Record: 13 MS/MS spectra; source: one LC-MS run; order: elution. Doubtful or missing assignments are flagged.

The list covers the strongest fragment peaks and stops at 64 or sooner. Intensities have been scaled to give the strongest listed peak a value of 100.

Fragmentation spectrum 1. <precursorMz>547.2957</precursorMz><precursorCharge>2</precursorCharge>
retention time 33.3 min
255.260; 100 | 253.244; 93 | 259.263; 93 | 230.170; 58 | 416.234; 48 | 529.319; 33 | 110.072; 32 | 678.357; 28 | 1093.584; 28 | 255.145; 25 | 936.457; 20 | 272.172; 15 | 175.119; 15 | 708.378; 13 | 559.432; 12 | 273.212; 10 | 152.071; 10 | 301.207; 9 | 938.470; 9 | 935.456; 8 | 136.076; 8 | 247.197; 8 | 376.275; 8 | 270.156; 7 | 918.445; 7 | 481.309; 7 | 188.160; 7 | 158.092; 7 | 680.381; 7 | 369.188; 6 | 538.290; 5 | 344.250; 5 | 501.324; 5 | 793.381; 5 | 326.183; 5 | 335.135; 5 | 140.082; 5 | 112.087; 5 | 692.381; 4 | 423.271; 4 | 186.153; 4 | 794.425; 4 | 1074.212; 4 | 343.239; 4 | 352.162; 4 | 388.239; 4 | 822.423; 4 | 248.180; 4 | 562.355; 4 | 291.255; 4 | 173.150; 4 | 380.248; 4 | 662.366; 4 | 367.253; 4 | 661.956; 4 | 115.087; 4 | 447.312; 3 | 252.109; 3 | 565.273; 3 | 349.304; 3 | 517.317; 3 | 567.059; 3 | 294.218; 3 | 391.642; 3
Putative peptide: no peptide assigned

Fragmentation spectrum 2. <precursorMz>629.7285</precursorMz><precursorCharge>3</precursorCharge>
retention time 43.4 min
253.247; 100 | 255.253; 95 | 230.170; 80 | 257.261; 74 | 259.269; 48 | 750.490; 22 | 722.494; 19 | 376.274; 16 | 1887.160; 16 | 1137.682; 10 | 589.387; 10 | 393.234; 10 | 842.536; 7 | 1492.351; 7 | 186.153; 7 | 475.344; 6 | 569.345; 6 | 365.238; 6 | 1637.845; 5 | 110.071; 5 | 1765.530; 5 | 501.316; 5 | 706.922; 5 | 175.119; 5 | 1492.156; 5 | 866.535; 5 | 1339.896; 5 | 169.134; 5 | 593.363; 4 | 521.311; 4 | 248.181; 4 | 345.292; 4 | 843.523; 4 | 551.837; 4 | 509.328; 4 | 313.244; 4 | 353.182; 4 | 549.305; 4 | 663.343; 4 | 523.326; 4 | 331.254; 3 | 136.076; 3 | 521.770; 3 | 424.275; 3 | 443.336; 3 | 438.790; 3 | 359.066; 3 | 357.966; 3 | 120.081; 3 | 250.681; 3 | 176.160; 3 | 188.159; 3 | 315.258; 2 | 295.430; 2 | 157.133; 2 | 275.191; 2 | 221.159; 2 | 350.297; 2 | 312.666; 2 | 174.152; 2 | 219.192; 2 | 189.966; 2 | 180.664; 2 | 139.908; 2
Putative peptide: [TMT6plex]-YK[TMT6plex]PPTGPVNVK[TMT6plex]
Assignment confidence: very strong, 99%
Not ruled out: none
Peak assignments:
230.170: cleaved tag
750.490: b2
722.494: a2
376.274: y1
1887.160: parent
1137.682: y9
589.387: y3
393.234: b1
842.536: y6
475.344: y2
569.345: y9^2
365.238: a1
706.922: b9^2
551.837: b6^2
523.326: b5^2
136.076: imm. Y
424.275: b3^2

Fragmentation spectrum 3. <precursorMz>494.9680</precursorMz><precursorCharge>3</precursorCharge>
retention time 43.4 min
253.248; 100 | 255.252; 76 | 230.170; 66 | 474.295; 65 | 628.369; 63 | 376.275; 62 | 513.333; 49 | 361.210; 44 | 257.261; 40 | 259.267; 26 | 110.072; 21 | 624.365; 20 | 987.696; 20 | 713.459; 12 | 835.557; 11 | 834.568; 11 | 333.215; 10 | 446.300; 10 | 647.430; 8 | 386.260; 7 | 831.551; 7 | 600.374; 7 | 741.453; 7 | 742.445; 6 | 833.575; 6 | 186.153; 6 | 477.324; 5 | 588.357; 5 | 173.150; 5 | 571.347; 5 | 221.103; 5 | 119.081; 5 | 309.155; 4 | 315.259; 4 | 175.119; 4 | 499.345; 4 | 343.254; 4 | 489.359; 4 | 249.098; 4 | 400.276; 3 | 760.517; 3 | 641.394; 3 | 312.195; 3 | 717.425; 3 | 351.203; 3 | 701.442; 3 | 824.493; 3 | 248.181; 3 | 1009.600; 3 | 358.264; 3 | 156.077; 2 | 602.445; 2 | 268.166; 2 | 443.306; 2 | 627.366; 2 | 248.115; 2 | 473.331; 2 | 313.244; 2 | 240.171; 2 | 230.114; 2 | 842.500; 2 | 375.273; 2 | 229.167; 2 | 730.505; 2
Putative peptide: [TMT6plex]-MLPGITQHK[TMT6plex]
Assignment confidence: very strong, 99%
Not ruled out: none
Peak assignments:
230.170: cleaved tag
474.295: b2
628.369: b4
376.275: y1
513.333: y2
361.210: b1
110.072: imm. H
624.365: y3-NH3
713.459: a5
333.215: a1
446.300: a2
600.374: a4
741.453: b5
742.445: y4
571.347: b3
641.394: y3
824.493: b6-H2O
1009.600: y7
358.264: y1-H2O
268.166: int LPG
230.114: int TQ
842.500: b6

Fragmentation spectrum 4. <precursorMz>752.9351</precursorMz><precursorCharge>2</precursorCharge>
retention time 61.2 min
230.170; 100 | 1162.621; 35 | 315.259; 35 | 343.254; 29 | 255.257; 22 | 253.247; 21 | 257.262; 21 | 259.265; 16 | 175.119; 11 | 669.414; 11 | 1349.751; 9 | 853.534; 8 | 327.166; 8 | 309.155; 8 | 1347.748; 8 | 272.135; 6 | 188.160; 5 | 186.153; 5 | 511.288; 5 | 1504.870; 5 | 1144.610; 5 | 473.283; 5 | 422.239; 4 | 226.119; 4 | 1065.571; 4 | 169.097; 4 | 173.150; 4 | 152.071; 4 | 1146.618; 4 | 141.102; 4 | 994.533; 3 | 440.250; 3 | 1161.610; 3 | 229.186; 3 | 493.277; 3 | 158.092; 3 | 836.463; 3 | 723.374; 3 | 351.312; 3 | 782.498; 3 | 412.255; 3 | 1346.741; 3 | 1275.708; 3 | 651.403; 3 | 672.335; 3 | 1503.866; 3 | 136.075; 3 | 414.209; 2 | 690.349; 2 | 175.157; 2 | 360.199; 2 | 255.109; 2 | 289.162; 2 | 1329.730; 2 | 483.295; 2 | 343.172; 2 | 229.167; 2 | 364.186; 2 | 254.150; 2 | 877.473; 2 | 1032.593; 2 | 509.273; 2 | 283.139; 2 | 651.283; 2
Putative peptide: no reliable match

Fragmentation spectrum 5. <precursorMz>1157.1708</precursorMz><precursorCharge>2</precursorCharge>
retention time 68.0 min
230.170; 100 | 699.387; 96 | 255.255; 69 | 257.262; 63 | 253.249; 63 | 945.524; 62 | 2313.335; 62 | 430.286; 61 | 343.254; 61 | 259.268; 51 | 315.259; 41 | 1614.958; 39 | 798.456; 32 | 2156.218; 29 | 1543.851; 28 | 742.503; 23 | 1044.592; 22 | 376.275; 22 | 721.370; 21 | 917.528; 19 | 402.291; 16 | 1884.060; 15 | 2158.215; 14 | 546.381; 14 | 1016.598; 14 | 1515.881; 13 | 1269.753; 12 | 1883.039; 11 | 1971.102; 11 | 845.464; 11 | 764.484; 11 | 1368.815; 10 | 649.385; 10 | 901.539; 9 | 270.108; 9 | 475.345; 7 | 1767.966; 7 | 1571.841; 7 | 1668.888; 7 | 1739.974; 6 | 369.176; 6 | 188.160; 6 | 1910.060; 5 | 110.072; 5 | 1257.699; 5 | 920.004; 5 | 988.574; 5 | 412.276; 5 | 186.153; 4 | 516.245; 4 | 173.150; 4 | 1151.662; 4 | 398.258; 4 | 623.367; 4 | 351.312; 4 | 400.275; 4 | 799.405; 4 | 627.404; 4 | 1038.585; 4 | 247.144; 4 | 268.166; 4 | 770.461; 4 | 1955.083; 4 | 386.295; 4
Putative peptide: none found

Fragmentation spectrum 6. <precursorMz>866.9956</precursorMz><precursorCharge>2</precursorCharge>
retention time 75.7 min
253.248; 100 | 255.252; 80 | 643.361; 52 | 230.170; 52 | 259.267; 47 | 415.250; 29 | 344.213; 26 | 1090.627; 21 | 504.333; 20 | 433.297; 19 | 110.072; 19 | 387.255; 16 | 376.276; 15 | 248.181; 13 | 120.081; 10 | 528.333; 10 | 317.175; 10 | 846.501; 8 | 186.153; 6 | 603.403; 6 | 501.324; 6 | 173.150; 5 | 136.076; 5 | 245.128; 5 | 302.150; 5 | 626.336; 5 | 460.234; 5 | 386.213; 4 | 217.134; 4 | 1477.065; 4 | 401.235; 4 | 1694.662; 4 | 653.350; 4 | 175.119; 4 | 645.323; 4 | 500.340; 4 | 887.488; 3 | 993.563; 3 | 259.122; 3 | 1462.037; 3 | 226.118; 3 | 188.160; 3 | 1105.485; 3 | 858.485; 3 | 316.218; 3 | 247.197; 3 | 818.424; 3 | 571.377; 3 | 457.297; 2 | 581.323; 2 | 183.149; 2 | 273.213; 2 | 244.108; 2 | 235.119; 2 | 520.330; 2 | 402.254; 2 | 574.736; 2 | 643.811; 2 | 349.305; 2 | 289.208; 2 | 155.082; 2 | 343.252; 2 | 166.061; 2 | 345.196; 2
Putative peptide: [TMT6plex]-NALDPFGWVAGK[TMT6plex]
Assignment confidence: moderate, 75%
Not ruled out: anything else, very weak, 25%
Peak assignments:
643.361: b4
230.170: cleaved tag
415.250: b2
344.213: b1
1090.627: y8
504.333: y3
433.297: y2
387.255: a2
376.276: y1
120.081: imm. F
528.333: b3
846.501: y6
603.403: y4
302.150: int PFG
626.336: b4-NH3
500.340: a3
887.488: b6
993.563: y7
858.485: parent-NH3^2
316.218: a1

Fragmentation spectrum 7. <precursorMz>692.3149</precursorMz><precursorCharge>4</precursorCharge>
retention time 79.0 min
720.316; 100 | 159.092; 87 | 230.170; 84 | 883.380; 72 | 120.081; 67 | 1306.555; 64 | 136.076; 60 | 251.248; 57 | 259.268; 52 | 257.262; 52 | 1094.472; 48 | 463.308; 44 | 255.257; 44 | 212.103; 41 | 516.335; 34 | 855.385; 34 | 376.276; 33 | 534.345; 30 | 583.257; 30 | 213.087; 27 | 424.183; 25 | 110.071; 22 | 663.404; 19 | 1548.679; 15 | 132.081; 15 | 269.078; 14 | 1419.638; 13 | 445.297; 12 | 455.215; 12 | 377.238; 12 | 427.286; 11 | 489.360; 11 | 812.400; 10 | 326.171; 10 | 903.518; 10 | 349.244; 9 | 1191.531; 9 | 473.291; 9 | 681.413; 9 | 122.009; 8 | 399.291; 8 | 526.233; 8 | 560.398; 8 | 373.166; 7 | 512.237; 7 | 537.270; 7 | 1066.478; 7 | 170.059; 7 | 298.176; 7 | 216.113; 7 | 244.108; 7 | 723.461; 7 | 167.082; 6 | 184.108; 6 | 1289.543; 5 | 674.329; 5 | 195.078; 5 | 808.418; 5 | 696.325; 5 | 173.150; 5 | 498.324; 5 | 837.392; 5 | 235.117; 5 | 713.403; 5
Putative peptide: not identified

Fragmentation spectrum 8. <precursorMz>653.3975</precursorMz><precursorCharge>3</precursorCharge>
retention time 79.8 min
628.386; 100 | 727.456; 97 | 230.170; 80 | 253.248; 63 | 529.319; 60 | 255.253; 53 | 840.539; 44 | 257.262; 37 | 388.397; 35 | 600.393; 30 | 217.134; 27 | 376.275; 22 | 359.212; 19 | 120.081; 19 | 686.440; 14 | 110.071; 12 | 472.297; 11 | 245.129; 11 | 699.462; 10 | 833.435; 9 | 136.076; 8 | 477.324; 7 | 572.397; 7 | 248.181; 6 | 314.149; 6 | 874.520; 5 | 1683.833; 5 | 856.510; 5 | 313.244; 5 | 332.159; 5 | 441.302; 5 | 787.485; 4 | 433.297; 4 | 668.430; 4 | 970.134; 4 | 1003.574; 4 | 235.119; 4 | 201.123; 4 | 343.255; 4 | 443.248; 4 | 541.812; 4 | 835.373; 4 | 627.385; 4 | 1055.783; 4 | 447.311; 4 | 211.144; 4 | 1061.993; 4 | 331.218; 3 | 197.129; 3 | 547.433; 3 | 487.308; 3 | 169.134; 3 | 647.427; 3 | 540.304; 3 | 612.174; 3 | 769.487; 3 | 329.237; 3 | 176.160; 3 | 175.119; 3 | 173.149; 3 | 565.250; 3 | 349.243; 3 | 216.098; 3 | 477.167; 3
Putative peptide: unidentified

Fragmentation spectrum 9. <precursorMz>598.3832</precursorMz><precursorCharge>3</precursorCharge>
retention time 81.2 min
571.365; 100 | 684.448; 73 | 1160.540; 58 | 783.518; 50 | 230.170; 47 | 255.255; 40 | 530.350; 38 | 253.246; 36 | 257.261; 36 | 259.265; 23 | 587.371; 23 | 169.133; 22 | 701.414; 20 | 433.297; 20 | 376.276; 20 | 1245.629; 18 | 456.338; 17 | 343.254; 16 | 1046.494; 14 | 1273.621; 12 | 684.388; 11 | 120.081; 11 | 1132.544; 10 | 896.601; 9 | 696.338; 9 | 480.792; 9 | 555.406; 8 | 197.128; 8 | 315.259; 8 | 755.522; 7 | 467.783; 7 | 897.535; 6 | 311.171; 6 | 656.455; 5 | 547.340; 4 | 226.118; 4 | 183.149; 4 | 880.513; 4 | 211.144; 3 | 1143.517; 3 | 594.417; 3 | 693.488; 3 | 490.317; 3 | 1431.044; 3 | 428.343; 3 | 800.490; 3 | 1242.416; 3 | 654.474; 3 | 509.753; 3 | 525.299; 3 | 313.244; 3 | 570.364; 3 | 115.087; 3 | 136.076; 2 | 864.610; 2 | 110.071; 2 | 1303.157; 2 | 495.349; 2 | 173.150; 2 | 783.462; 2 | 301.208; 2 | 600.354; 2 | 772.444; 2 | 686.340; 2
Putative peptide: no confident match

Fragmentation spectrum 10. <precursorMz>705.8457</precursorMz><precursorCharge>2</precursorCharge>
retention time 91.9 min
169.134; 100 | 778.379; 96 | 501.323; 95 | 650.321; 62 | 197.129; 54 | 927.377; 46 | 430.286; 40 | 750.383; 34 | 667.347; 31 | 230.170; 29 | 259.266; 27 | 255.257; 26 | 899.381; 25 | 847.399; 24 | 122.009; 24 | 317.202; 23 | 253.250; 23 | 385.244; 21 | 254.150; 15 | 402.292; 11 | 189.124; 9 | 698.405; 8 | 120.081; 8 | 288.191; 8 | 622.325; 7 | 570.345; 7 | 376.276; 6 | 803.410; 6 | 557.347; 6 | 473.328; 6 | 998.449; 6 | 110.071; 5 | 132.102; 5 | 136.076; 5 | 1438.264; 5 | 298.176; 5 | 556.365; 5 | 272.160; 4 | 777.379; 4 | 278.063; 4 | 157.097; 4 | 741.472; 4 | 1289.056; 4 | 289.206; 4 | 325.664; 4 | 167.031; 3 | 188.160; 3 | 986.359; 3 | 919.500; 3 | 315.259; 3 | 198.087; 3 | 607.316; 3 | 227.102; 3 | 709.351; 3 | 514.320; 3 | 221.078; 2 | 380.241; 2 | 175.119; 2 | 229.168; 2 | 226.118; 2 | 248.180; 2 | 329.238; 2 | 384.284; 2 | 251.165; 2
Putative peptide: [+229.1629]-SLAC[+45.9877]QC[+45.9877]VPVGL
Assignment confidence: strong, 90%
Not ruled out: none
Peak assignments:
169.134: int VP-CO
778.379: b5
501.323: b3
650.321: b4
197.129: int VP
927.377: b6
430.286: b2
750.383: a5
230.170: cleaved tag
899.381: a6
317.202: b1
385.244: y4
254.150: int PVG
402.292: a2
189.124: y2
288.191: y3
622.325: a4
473.328: a3
132.102: y1
278.063: int C[+45.9877]Q
157.097: int VG
289.206: a1

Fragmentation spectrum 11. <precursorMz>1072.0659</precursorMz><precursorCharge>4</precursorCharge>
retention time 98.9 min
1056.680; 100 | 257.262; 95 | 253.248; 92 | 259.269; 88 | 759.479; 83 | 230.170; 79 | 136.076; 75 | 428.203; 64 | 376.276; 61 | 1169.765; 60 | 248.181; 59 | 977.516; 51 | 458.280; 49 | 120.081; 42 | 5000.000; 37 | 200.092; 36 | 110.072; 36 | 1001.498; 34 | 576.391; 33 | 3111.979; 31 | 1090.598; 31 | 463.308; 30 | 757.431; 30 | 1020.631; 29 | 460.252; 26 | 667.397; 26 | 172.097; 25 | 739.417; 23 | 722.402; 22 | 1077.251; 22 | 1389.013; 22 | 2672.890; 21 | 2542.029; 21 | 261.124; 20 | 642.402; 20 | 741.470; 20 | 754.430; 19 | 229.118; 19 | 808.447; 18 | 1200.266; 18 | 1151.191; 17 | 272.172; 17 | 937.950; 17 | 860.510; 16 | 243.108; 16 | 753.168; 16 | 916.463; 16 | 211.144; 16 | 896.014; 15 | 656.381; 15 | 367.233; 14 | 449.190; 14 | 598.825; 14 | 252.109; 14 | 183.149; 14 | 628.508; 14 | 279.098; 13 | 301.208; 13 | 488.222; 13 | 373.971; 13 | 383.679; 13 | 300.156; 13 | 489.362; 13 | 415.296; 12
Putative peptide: [TMT6plex]-IDPTTYGLITNPTLLEINSFSSHNMEFPYIASLK[TMT6plex]
Assignment confidence: strong, 90%
Not ruled out: none
Peak assignments:
230.170: cleaved tag
136.076: imm. Y
376.276: y1
977.516: b7
458.280: b2
120.081: imm. F
110.072: imm. H
576.391: y3
1090.598: b8
757.431: b5
1020.631: y7
739.417: b5-H2O
656.381: b4
300.156: int PTT
489.362: y2

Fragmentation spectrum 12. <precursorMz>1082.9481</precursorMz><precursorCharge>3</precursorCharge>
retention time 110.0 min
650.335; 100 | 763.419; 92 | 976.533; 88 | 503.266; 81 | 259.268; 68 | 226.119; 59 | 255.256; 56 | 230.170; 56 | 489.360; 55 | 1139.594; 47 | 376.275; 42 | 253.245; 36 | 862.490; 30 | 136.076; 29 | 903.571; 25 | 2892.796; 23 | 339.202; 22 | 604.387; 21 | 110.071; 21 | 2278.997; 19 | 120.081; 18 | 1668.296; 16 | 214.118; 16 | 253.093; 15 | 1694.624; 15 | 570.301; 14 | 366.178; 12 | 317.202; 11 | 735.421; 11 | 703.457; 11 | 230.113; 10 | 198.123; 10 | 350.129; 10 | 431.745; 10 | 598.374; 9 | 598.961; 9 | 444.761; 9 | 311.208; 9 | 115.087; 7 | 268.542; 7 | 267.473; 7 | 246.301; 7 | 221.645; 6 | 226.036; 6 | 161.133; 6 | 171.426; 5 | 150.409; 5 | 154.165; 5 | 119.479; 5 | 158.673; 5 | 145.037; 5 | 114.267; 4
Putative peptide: [TMT6plex]-SADFIVNYLPQIFQHDLLSIVDLK[TMT6plex]
Assignment confidence: very strong, 99%
Not ruled out: none
Peak assignments:
650.335: b4
763.419: b5
976.533: b7
503.266: b3
226.119: int PQ
230.170: cleaved tag
489.360: y2
1139.594: b8
376.275: y1
862.490: b6
136.076: imm. Y
903.571: y6
339.202: int LPQ
604.387: y3
110.071: imm. H
120.081: imm. F
214.118: int VN
253.093: int HD
366.178: int HDL
317.202: b1
735.421: a5
703.457: y4
198.123: int PQ-CO

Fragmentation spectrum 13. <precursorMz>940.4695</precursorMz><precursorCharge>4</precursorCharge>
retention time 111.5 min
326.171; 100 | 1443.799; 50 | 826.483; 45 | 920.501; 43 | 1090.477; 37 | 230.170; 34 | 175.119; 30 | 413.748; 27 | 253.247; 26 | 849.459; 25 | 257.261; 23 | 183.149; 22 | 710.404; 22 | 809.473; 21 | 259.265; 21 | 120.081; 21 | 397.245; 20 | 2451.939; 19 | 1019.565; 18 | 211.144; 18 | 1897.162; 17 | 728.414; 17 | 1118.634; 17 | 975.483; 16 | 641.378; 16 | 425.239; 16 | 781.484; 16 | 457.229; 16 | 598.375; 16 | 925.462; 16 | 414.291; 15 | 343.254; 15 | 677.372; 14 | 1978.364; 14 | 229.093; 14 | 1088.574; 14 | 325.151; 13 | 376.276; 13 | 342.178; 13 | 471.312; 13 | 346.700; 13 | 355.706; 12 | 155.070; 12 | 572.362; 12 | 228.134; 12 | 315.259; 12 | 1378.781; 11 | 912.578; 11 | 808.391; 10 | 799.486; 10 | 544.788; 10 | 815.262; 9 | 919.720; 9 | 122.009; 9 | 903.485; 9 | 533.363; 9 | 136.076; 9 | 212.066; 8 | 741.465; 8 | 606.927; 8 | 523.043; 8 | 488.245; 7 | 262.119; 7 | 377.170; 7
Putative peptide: [+229.1629]-APSLLDC[+45.9877]LAIITFVGGNAQEETERSMDIM[+15.9949]WR picked at isotope +1
Assignment confidence: very weak, 35%
Not ruled out: [+229.1629]-APSLLDC[+45.9877]LAIITFVGGNAQEETERSM[+15.9949]DIMWR picked at isotope +1, very weak, 20%; [+229.1629]-APSLLDC[+45.9877]LAIITFVGGNAQEETERSMDIMW[+15.9949]R picked at isotope +1, very weak, 5%; anything else, weak, 40%
The site of the modification is ambiguous.
Peak assignments, assuming the first:
826.483: b6
230.170: cleaved tag
175.119: y1
120.081: imm. F
975.483: b7
598.375: b4
1088.574: b8

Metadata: The sample was prepared from Lathyrus oleraceus subsp. oleraceus. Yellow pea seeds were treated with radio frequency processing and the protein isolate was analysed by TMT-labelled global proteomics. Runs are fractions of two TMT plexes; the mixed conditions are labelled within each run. Recorded for this sample: material: seed protein isolate. For digestion, trypsin was used. Spectra from Q Exactive.